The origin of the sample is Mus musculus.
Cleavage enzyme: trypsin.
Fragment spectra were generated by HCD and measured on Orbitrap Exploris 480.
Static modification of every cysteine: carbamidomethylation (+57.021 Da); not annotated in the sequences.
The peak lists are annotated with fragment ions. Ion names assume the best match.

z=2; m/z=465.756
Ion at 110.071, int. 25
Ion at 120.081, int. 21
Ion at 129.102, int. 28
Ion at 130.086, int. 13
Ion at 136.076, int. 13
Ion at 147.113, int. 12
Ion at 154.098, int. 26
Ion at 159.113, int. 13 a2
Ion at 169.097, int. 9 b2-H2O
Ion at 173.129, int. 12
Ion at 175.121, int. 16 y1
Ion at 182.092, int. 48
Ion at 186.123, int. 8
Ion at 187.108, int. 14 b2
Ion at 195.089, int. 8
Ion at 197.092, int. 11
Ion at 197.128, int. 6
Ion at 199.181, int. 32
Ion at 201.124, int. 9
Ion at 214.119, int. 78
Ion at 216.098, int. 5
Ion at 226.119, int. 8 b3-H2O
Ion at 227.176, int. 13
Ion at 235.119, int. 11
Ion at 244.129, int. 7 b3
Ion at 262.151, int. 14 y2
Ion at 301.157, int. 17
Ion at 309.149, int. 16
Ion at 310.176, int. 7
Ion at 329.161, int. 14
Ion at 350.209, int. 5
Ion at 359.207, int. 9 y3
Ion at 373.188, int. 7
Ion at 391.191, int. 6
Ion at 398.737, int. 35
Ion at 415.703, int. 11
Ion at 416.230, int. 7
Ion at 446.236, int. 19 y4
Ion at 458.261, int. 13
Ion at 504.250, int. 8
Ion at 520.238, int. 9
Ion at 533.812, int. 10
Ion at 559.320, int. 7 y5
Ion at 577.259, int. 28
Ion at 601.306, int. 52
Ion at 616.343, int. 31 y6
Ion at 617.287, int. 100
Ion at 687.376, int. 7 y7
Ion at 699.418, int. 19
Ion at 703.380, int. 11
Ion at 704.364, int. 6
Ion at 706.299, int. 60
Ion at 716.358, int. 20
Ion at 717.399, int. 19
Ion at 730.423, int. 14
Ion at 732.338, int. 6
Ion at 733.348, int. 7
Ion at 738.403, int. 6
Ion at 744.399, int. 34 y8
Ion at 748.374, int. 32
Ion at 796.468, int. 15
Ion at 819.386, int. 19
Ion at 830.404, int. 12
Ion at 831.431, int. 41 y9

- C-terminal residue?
  Arginine, symbol R.

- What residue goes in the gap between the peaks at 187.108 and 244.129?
  Difference 57.021, in line with glycine (G) (residue mass 57.021).

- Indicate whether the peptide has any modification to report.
  The answer is no.

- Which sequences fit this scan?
  VSGAGLSPSR - very high

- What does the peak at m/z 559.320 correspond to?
  Assignment for m/z 559.320: y5, i.e. the last 5 residues (LSPSR), charge 1+.

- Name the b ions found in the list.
  b2 and b3.